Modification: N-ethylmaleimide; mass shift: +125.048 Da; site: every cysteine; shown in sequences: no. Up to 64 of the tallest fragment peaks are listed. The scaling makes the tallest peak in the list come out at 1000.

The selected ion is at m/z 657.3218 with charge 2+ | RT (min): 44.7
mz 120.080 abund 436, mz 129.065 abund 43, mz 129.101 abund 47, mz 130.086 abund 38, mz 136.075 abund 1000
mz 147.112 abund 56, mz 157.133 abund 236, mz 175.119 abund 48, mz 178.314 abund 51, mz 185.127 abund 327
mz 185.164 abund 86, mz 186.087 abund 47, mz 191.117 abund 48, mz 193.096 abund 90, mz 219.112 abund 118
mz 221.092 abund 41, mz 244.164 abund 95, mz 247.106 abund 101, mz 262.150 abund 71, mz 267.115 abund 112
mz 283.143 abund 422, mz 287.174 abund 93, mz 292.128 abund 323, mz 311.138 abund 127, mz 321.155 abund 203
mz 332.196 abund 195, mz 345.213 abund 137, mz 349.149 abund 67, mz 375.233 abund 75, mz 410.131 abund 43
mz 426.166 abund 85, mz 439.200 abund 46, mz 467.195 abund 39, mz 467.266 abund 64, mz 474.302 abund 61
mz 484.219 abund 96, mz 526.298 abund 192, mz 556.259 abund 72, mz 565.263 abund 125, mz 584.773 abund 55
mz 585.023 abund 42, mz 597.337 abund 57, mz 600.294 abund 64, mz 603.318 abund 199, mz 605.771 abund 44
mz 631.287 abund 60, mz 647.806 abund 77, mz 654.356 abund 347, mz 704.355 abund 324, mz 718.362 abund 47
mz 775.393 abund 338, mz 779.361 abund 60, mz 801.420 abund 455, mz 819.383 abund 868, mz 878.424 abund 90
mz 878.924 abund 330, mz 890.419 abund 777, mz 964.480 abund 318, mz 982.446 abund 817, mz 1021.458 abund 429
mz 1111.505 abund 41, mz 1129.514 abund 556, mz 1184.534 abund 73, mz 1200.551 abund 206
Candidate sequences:
* LAFYDTGSNPTK (0.99)
PTMs: none; Molecular formula: C59H88N14O20; Precursor error: -0.7 ppm; Stretches of unproven order: T6-N9, P10-T11
Matched peaks:
120.080	imm F
129.101	y1-H2O+
130.086	y1-NH3+
136.075	imm Y
147.112	y1+
157.133	a2+
185.127	b2+
191.117	int. AF-CO
219.112	int. AF
283.143	int. FY-CO
311.138	int. FY
332.196	b3+
345.213	y3+
426.166	int. FYD
556.259	y10-H2O++
565.263	y10++
704.355	y7+
819.383	y8+
982.446	y9+
1111.505	y10-H2O+
1129.514	y10+
1200.551	y11+

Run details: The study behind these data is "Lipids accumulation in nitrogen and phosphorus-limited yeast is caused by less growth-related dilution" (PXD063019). Species in the dataset: Yarrowia lipolytica and Rhodotorula toruloides. Experimental condition: strain: IFO0880; material: cells; method: label-free data-dependent acquisition, Orbitrap Fusion Lumos. The digest was prepared with trypsin. Tandem mass spectra were obtained by HCD.